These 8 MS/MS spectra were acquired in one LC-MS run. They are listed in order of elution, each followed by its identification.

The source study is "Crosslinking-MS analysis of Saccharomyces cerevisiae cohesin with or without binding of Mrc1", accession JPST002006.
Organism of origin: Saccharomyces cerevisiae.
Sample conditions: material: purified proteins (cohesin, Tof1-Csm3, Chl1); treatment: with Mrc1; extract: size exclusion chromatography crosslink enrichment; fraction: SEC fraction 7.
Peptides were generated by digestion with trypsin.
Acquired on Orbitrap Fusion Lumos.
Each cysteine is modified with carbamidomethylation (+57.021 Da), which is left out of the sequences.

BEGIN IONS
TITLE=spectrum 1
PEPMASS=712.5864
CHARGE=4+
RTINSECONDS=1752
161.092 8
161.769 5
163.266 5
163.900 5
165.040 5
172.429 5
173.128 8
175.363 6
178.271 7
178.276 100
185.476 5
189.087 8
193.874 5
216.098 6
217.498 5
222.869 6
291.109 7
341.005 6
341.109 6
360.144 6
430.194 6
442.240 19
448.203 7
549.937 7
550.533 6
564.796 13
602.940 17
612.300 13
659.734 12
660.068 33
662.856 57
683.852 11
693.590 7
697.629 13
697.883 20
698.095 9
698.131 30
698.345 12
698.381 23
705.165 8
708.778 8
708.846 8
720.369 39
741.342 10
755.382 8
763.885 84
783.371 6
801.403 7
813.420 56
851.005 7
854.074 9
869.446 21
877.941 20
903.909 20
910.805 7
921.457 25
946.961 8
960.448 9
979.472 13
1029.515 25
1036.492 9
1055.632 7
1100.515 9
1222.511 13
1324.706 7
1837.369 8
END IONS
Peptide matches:
* STTSASLENDSEVSDPVVVETMKHER (confidence 90%)
Modified residues: none
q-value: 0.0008
Peak assignments: [(801.403, "y6"), (1029.515, "y8"), (564.796, "y9++"), (1324.706, "y11"), (662.856, "y11++"), (442.240, "y11+++"), (720.369, "y12++"), (763.885, "y13++"), (813.420, "y14++"), (877.941, "y15++"), (921.457, "y16++"), (1100.515, "y19++"), (189.087, "b2"), (448.203, "b5"), (1222.511, "b12"), (430.194, "b5-H2O"), (161.092, "a2")]

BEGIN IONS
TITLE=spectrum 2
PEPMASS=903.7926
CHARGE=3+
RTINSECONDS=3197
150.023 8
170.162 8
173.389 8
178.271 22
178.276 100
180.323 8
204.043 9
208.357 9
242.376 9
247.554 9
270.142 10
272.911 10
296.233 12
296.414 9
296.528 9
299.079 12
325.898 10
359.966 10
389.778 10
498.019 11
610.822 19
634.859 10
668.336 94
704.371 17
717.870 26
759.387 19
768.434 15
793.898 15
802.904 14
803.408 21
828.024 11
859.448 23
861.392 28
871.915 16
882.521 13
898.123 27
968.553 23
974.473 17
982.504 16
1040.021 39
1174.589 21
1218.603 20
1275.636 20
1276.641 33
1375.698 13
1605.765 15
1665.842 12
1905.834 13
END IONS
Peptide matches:
* RAPTTLQLSHDDVTSLIDDLNEQK (confidence 90%)
Modified residues: none
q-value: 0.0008
Peak assignments: [(861.392, "y7"), (974.473, "y8"), (1174.589, "y10"), (1275.636, "y11"), (768.434, "b7"), (968.553, "b9"), (610.822, "b11++"), (668.336, "b12++"), (717.870, "b13++"), (982.504, "b18++"), (1040.021, "b19++"), (759.387, "b14-H2O++"), (1605.765, "b15-NH3"), (802.904, "b15-H2O++"), (859.448, "b16-H2O++"), (898.123, "parent-NH3+++"), (270.142, "internal-APT"), (803.408, "b15-H2O++ isotope")]

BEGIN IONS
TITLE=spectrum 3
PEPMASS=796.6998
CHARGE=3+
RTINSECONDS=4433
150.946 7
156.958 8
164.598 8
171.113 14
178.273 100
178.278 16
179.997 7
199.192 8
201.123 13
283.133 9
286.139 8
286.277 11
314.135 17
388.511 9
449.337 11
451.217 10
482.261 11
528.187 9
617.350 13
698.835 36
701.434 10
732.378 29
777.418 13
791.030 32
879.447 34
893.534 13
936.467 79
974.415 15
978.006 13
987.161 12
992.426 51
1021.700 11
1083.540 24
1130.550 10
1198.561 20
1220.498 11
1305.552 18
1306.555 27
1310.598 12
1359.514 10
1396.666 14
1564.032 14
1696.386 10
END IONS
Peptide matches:
* LGESIM[Oxidation]SEEPTDFGFDLDIEK (confidence 90%)
Modified residues: oxidation on M6
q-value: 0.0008
Peak assignments: [(617.350, "y5"), (732.378, "y6"), (879.447, "y7"), (936.467, "y8"), (1083.540, "y9"), (1198.561, "y10"), (1396.666, "y12"), (698.835, "y12++"), (171.113, "b2"), (992.426, "b9"), (1305.552, "b12"), (482.261, "b5-H2O"), (974.415, "b9-H2O"), (791.030, "parent-NH3+++"), (201.123, "internal-SI"), (314.135, "internal-PTD"), (1306.555, "b12 isotope")]

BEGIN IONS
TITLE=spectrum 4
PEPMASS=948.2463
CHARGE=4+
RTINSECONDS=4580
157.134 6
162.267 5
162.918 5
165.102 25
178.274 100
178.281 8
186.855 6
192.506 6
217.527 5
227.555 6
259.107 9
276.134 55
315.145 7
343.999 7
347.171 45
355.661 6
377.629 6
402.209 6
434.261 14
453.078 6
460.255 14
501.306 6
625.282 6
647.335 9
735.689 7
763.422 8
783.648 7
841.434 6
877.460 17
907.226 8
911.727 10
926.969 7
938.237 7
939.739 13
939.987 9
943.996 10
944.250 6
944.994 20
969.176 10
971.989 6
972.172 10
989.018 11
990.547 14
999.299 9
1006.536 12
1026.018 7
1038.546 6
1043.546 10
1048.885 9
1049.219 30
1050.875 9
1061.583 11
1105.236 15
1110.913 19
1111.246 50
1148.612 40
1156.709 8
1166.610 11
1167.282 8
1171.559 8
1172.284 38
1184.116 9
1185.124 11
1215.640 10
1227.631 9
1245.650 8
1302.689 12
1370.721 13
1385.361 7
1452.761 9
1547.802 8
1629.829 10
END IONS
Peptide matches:
* FQALWQLYHLEQQKEELTDKLSALNSEISSLK (confidence 90%)
Modified residues: none
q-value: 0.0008
Peak assignments: [(434.261, "y4"), (763.422, "y7"), (877.460, "y8"), (990.547, "y9"), (1061.583, "y10"), (1148.612, "y11"), (989.018, "y18++"), (1245.650, "y22++"), (1370.721, "y24++"), (1048.885, "y27+++"), (1110.913, "y28+++"), (1172.284, "y30+++"), (276.134, "b2"), (347.171, "b3"), (460.255, "b4"), (971.989, "b15++"), (259.107, "b2-NH3"), (943.996, "parent-NH3++++"), (944.250, "parent-NH3++++ isotope"), (1049.219, "y27+++ isotope"), (1111.246, "y28+++ isotope")]

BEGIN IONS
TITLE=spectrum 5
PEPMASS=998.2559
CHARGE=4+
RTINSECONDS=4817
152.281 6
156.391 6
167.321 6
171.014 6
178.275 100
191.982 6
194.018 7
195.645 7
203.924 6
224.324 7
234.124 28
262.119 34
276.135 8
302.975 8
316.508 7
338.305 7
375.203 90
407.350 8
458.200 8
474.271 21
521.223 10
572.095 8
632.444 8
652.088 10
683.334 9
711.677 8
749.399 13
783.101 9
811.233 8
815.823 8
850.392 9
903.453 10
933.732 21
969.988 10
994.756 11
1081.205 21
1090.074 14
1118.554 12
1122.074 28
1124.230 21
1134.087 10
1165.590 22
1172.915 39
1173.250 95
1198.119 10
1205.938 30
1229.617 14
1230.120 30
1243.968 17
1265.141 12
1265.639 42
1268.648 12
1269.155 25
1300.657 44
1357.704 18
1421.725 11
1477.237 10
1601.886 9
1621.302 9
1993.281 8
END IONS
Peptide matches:
* NFLVFQGDVEQIAAQSPVELSRM[Oxidation]FEEVSGSIQYKK (confidence 90%)
Modified residues: oxidation on M23
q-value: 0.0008
Peak assignments: [(1122.074, "y19++"), (1165.590, "y20++"), (1229.617, "y21++"), (1265.141, "y22++"), (1300.657, "y23++"), (1621.302, "y29++"), (1081.205, "y29+++"), (1172.915, "y31+++"), (1205.938, "y32+++"), (262.119, "b2"), (375.203, "b3"), (474.271, "b4"), (749.399, "b6"), (1090.074, "y19-CH4SO++"), (1477.237, "y26-NH3++"), (234.124, "a2"), (1173.250, "y31+++ isotope"), (1230.120, "y21++ isotope")]

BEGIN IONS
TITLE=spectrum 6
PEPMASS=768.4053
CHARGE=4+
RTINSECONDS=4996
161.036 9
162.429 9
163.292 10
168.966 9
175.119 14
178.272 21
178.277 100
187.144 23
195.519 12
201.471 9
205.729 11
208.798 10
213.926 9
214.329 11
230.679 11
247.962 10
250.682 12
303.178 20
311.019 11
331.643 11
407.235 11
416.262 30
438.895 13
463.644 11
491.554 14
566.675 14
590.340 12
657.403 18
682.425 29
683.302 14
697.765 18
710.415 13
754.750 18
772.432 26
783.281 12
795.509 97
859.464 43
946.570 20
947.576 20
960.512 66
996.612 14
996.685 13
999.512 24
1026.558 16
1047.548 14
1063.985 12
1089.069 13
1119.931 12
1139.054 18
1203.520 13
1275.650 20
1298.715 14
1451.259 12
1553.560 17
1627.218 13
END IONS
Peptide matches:
* IREIGLLPEDALVNDFSDITSDQLLQR (confidence 90%)
Modified residues: none
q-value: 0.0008
Peak assignments: [(175.119, "y1"), (303.178, "y2"), (416.262, "y3"), (657.403, "y5"), (772.432, "y6"), (859.464, "y7"), (960.512, "y8"), (1275.650, "y11"), (682.425, "b6"), (795.509, "b7"), (710.415, "b13++"), (999.512, "b18++"), (1047.548, "b19-NH3++")]

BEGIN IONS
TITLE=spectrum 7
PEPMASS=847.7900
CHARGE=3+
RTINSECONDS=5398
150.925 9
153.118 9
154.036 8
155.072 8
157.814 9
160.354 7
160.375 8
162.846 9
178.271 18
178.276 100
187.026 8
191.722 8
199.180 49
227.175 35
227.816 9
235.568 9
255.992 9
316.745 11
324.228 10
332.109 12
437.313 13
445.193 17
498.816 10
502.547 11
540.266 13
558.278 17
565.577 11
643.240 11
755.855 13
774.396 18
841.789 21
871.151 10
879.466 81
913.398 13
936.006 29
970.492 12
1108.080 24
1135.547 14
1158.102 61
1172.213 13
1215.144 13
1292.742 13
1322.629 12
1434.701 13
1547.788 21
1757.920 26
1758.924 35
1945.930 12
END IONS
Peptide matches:
* ILTDDLLPILIDWENKCSLAAK (confidence 90%)
Modified residues: only the fixed ones
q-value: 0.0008
Peak assignments: [(1434.701, "y12"), (1547.788, "y13"), (774.396, "y13++"), (1757.920, "y15"), (879.466, "y15++"), (936.006, "y16++"), (1158.102, "y20++"), (227.175, "b2"), (558.278, "b5"), (540.266, "b5-H2O"), (199.180, "a2"), (841.789, "parent-H2O+++"), (324.228, "internal-LLP"), (332.109, "internal-TDD"), (437.313, "internal-LLPI"), (445.193, "internal-LTDD"), (1758.924, "y15 isotope")]

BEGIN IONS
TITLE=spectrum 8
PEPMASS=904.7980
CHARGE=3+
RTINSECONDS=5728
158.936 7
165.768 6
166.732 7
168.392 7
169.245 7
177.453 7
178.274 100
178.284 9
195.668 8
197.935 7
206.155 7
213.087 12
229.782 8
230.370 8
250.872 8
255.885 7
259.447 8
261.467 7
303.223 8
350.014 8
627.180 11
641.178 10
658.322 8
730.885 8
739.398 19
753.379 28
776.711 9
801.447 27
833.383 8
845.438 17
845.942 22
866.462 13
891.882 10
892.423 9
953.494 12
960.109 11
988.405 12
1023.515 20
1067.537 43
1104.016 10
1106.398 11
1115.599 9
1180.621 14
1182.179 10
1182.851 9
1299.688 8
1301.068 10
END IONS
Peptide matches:
* ISLNYFDGLPDPSLLNSLYSNELK (confidence 90%)
Modified residues: none
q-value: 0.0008
Peak assignments: [(753.379, "y6"), (866.462, "y7"), (953.494, "y8"), (1067.537, "y9"), (1180.621, "y10"), (739.398, "y13++"), (845.438, "y15++"), (1023.515, "b9"), (730.885, "y13-NH3++"), (892.423, "b8-H2O"), (845.942, "y15++ isotope")]